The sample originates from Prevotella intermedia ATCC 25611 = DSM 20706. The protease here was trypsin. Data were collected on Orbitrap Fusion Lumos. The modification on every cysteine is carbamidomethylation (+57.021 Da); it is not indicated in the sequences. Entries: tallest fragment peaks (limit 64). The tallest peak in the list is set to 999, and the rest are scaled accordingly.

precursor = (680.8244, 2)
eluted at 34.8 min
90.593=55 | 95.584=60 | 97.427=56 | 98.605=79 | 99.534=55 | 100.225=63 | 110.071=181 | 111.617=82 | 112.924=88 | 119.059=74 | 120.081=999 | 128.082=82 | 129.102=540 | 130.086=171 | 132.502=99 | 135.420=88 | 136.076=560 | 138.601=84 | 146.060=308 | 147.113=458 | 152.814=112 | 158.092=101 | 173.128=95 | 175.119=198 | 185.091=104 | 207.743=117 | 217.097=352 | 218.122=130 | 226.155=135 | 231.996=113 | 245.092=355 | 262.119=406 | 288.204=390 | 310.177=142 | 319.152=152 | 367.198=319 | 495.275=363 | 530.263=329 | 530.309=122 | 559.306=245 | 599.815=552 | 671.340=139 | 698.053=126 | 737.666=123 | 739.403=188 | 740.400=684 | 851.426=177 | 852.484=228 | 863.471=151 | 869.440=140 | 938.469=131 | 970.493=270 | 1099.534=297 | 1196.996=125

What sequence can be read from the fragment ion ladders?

The neutral mass is 1359.634 Da for the 2+ precursor at m/z 680.8244.

Take water plus a proton (19.018) as the start and read the y series from the C-terminus:
y1 147.113: +128.095 = K
y2 310.177: +163.064 = Y
y3 367.198: +57.021 = G
y4 530.263: +163.065 = Y
y6 740.400: +210.137 = a gap (could be L/I + P, in either order)
y7 869.440: +129.040 = E
y8 970.493: +101.053 = T
y9 1099.534: +129.041 = E
The gap from the last y ion to the whole peptide (MH+) is 261.11, which corresponds to a gap (could be F + N, in either order)

These singly charged ions give only part of the sequence: <gap 261.11>ETE<gap 210.137>YGYK.

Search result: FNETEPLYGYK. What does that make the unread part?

Gap 261.11 -> FN (261.111)
Gap 210.137 -> PL (210.137)
Calculated mass 1359.635 Da; observed 1359.634 Da.

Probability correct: 99%
Annotation:
imm. F 120.081
y1-H2O+ 129.102
y1-NH3+ 130.086
imm. Y 136.076
y1+ 147.113
b2-NH3+ 245.092
b2+ 262.119
y2+ 310.177
y3+ 367.198
y4+ 530.263
y6+ 740.400
y7-H2O+ 851.426
y7+ 869.440
y8+ 970.493
y9+ 1099.534